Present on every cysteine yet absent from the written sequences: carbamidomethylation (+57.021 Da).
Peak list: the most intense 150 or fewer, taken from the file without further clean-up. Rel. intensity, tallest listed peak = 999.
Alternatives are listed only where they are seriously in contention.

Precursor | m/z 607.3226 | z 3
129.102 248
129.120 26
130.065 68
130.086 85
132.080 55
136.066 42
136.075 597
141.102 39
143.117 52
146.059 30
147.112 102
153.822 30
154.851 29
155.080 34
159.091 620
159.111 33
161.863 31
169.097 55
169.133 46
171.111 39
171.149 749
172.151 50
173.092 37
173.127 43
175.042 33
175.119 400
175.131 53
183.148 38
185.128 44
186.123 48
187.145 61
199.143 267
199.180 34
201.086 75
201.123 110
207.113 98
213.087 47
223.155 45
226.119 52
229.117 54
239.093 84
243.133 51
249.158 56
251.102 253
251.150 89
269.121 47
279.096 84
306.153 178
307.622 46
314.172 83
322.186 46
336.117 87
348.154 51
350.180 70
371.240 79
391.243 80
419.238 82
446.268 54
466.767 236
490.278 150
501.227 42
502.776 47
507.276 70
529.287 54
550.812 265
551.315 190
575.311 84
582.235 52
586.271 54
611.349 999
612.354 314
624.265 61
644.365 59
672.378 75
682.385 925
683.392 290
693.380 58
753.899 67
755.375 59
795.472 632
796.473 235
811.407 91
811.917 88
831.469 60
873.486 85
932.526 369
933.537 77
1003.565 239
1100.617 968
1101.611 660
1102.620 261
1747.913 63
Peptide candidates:
1. VVDYGWPAHLAPPLER (near certain)
Modifications: none; Chemical formula: C86H126N22O22; Calculated mass: 1818.9417 Da; Error: +2.3 ppm; Backbone bonds with an ion: 9 of 15; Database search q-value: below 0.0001; Species: Mytilus edulis
Fragment ions: [(611.349, "y5+"), (1100.617, "y10+"), (682.385, "y6+"), (171.149, "a2+"), (1101.611, "y10+ 13C"), (795.472, "y7+"), (159.091, "W immonium"), (136.075, "Y immonium"), (175.119, "y1+"), (932.526, "y8+"), (612.354, "y5+ 13C"), (683.392, "y6+ 13C"), (199.143, "b2+"), (550.812, "y10++"), (1102.620, "y10+ 13C2"), (251.102, "int. DY-CO"), (1003.565, "y9+"), (466.767, "y8++"), (796.473, "y7+ 13C"), (551.315, "y10++ 13C"), (306.153, "int. PAH"), (490.278, "int. PAHLA"), (811.407, "y14++"), (251.150, "int. HL"), (336.117, "int. DYG"), (279.096, "int. DY"), (314.172, "b3+"), (419.238, "int. PAHL"), (933.537, "y8+ 13C"), (753.899, "y13++"), (169.097, "int. PA"), (243.133, "int. LE"), (172.151, "a2+ 13C"), (322.186, "int. AHL"), (223.155, "int. HL-CO"), (185.128, "int. LA"), (141.102, "int. PA-CO")]

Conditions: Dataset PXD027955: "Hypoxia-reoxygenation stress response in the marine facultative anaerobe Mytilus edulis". The biological source of the sample is Mytilus edulis. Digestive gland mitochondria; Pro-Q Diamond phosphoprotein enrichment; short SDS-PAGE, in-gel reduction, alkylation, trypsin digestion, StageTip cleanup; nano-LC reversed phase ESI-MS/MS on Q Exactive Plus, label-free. Sample conditions: material: digestive gland mitochondria; extract: phosphoprotein enrichment; treatment: normoxic control. The peptides come from proteins digested with trypsin.